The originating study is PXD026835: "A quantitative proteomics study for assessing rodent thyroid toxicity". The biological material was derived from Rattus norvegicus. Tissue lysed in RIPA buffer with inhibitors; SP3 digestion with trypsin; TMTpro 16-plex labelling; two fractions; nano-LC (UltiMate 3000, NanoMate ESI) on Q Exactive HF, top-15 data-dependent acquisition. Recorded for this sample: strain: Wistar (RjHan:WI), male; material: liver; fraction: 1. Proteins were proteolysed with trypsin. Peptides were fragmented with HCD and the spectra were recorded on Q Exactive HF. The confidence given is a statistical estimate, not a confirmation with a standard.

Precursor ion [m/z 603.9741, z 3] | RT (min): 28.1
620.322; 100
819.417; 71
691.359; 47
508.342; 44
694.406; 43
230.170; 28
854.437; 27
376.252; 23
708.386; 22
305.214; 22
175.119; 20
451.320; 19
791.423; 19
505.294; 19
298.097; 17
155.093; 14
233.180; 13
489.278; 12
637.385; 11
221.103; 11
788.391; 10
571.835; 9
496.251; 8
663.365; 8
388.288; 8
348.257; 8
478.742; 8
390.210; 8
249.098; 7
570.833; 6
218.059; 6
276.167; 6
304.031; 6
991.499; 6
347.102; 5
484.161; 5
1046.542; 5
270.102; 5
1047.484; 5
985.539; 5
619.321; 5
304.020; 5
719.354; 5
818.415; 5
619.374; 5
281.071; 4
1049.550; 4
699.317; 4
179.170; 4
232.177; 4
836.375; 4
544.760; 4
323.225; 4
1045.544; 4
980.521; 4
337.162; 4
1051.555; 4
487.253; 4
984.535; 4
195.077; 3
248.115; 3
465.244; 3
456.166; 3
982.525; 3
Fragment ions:
m/z 451.320: y1 +K[+304.2071]
m/z 508.342: y2 +G
m/z 637.385: y3 +E
m/z 694.406: y4 +G
m/z 854.437: y5 +C[+57.0215]
m/z 991.499: y6 +H
m/z 496.251: y6++
m/z 376.252: b1 +[+304.2071]-A
m/z 505.294: b2 +E
m/z 620.322: b3 +D
m/z 691.359: b4 +A
m/z 819.417: b5 +Q
m/z 478.742: b6++ +H
m/z 619.374: y3-H2O
m/z 348.257: a1
m/z 663.365: a4
m/z 791.423: a5
m/z 218.059: int C[+57.0215]G
m/z 270.102: int HC[+57.0215]-CO
m/z 298.097: int HC[+57.0215]
m/z 337.162: int AQH
m/z 347.102: int C[+57.0215]GE
m/z 484.161: int HC[+57.0215]GE
m/z 305.214: whole tag
First choice: [+304.2071]-AEDAQHC[+57.0215]GEGK[+304.2071] 99%
Elemental formula: C62[13C]14H122N18[15N]4O26S | Precursor mass error: +1.8 ppm | Matched intensity: 65% | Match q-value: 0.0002 | Protein match: Sodium-coupled neutral amino acid transporter 3 (Slc38a3, Q9JHZ9) | Precursor neutral mass: 1808.900 Da | Residues whose order the peaks leave open: none